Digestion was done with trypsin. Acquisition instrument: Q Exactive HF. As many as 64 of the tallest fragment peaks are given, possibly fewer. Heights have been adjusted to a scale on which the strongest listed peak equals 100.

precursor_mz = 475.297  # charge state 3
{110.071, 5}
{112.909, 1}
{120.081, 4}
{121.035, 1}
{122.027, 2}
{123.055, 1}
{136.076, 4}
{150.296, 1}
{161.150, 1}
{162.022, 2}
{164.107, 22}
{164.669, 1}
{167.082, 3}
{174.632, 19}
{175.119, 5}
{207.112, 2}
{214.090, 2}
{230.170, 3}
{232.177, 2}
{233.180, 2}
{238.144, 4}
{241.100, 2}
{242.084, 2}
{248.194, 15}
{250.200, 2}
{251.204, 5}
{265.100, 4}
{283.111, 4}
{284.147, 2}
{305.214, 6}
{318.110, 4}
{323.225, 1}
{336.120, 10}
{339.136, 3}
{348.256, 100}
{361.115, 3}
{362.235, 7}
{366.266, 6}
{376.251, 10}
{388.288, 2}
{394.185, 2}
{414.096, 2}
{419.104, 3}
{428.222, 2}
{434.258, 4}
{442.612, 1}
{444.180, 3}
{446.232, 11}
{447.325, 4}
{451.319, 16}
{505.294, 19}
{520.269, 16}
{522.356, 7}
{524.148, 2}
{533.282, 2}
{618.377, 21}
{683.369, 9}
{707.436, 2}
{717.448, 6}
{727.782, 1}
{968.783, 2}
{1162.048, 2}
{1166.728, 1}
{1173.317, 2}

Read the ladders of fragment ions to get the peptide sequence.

Neutral mass 1422.869 Da (precursor m/z 475.297, 3+).

y ions read from the C-terminal end; the starting point is water plus a proton (19.018):
y1 451.319: +432.301 = K(+304.21)
y2 522.356: +71.037 = A
y4 707.436: +185.080 = perhaps A + N, or G + Q (order unknown)
MH+ exceeds the last y ion by 716.44, corresponding to a stretch of undetermined residues

b series, N-terminal residue first, counted from a proton (1.007):
b1 434.258: +433.251 = E with the terminal +304.21
b2 505.294: +71.036 = A
b3 618.377: +113.083 = L/I
b4 717.448: +99.071 = V

Partial sequence: (+304.21)-EALV<gap 185.080>AK(+304.21). Leu and Ile weigh the same, so both are written L.

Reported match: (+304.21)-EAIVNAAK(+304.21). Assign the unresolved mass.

NA accounts for the 185.080 gap (calc. 185.080).
Whole peptide: calculated 1422.869 Da, measured 1422.869.

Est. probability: 99%
Identified fragments: y(1) (451.319), y(2) (522.356), y(4) (707.436), b(1) (434.258), b(2) (505.294), b(3) (618.377), b(4) (717.448), cleaved tag (305.214)